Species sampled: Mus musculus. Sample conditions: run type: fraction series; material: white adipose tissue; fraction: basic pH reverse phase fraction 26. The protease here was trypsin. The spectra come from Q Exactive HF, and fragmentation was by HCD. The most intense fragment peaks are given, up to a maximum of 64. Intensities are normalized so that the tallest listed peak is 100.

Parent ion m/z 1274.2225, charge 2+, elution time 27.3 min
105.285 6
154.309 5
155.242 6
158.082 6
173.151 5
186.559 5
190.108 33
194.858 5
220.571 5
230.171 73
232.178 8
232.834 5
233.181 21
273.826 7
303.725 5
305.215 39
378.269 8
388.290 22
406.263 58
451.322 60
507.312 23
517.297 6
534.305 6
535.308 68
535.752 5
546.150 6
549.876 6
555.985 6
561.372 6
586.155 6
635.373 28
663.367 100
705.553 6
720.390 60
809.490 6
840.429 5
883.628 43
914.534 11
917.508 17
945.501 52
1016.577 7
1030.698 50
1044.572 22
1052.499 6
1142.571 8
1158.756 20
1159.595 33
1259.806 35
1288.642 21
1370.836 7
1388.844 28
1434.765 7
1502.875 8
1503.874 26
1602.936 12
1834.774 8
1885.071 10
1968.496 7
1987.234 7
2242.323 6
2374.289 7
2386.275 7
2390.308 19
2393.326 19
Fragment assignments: 305.215 [tag ion], 378.269 [a_1], 406.263 [b_1], 451.322 [y_1], 507.312 [a_2], 517.297 [b_2-H2O], 535.308 [b_2], 635.373 [a_3], 663.367 [b_3], 720.390 [b_4], 809.490 [internal-TQFK[+304.2071]], 883.628 [y_2], 914.534 [y_10^2], 917.508 [a_6], 945.501 [b_6], 1016.577 [a_7], 1030.698 [y_3], 1044.572 [b_7], 1142.571 [b_8-NH3], 1158.756 [y_4], 1159.595 [b_8], 1259.806 [y_5], 1288.642 [b_9], 1370.836 [y_6-H2O], 1388.844 [y_6], 1503.874 [y_7], 1602.936 [y_8], 1885.071 [y_11]
Best candidate: [+304.2071]-TEQGPQVDETQFK[+304.2071]K[+304.2071] (secure, 99%)
Mods: a TMTpro tag on the N-terminus, a TMTpro tag on K13 and a TMTpro tag on K14 | Monoisotopic mass: 2546.4162 Da | Intensity explained: 70% | Bond coverage: 12 of 13 | From protein: Aldehyde dehydrogenase, mitochondrial (Aldh2, P47738) | Neutral mass: 2546.430 Da | Order taken from the database: P5-Q6